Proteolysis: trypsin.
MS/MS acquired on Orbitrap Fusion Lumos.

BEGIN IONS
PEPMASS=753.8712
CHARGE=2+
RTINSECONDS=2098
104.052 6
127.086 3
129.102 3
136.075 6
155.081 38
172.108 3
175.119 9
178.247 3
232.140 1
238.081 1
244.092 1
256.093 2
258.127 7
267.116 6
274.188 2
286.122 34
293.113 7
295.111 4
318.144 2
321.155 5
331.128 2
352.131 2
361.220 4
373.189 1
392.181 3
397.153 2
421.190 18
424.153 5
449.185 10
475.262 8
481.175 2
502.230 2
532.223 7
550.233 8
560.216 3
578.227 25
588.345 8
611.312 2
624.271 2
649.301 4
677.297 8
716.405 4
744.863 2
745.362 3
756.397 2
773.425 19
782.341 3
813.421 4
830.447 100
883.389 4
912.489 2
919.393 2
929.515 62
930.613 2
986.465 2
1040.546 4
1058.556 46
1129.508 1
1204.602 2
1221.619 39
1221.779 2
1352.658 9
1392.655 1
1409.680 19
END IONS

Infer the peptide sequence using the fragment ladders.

The 2+ precursor at m/z 753.8712 corresponds to a neutral mass of 1505.728 Da.

y series read C-terminus first; origin at water plus a proton (19.018):
y1 175.119: +156.101 = R
y2 274.188: +99.069 = V
y3 361.220: +87.032 = S
y4 475.262: +114.042 = N
y5 588.345: +113.083 = L/I
y6 716.405: +128.060 = Q
y7 773.425: +57.020 = G
y8 830.447: +57.022 = G
y9 929.515: +99.068 = V
y10 1058.556: +129.041 = E
y11 1221.619: +163.063 = Y
y12 1352.658: +131.039 = M
y13 1409.680: +57.022 = G
From: last y ion; to: whole peptide (MH+); difference: 97.06 = P

b-ion ladder, read starting at the N-terminus, from a single proton (1.007):
b2 155.081: +154.074 = a mass that would fit G + P
b3 286.122: +131.041 = M
b4 449.185: +163.063 = Y
b5 578.227: +129.042 = E
b6 677.297: +99.070 = V
b(n) 919.393: +242.096 = a mass that would fit N + Q

With a calculated mass of 1505.730 Da, PGMYEVGGQINSVR is the matched peptide. Caveat: nothing in these steps tells L from I.

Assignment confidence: 99%
Labelled peaks:
175.119,y1
274.188,y2
361.220,y3
475.262,y4
588.345,y5
716.405,y6
773.425,y7
830.447,y8
929.515,y9
1058.556,y10
1221.619,y11
611.312,y11^2
1352.658,y12
1409.680,y13
155.081,b2
286.122,b3
449.185,b4
578.227,b5
677.297,b6
919.393,b9
756.397,y7-NH3
813.421,y8-NH3
912.489,y9-NH3
1040.546,y10-H2O
1204.602,y11-NH3
1392.655,y13-NH3
560.216,b5-H2O
127.086,a2
258.127,a3
421.190,a4
550.233,a5
649.301,a6
744.863,prec-H2O^2
745.362,prec-NH3^2
267.116,internal-MY-CO
293.113,internal-YE
295.111,internal-MY
352.131,internal-GMY
392.181,internal-YEV
424.153,internal-MYE
481.175,internal-GMYE
104.052,immonium M
136.075,immonium Y